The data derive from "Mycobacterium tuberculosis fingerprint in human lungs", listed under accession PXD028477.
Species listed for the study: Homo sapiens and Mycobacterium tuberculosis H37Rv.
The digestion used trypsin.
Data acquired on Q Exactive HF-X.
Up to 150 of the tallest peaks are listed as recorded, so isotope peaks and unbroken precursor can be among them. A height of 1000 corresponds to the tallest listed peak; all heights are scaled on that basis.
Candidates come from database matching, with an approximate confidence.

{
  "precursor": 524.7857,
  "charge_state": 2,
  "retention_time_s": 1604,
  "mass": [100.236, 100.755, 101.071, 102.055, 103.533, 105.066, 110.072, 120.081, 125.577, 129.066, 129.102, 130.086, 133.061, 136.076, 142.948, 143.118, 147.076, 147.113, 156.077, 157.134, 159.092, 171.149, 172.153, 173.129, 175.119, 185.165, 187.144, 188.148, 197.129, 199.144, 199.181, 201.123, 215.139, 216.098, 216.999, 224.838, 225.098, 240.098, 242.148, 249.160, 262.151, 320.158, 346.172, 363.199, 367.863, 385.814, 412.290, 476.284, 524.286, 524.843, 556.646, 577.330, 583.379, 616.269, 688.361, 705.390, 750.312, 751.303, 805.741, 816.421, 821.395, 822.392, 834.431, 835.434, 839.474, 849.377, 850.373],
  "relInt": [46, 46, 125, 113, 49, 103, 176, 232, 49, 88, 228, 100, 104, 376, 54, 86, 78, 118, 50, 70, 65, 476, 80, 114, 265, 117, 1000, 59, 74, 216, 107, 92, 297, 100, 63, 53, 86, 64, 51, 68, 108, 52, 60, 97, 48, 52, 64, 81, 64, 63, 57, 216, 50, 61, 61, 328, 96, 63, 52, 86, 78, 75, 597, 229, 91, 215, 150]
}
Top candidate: TLEQTLTSR
Reliability: 99%
Theoretical neutral mass: 1047.5560 Da; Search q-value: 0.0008; Neutral mass: 1047.557 Da; Cleavage: one end was not made by the enzyme
Peak labels:
ion	m/z
y1	175.119
y2	262.151
y3	363.199
y4	476.284
y5	577.330
y6	705.390
y7	834.431
b2	215.139
y3-NH3	346.172
y6-NH3	688.361
y7-H2O	816.421
b2-H2O	197.129
a2	187.144
imm(Q)	101.071
imm(E)	102.055
a2 13C	188.148
y7 13C	835.434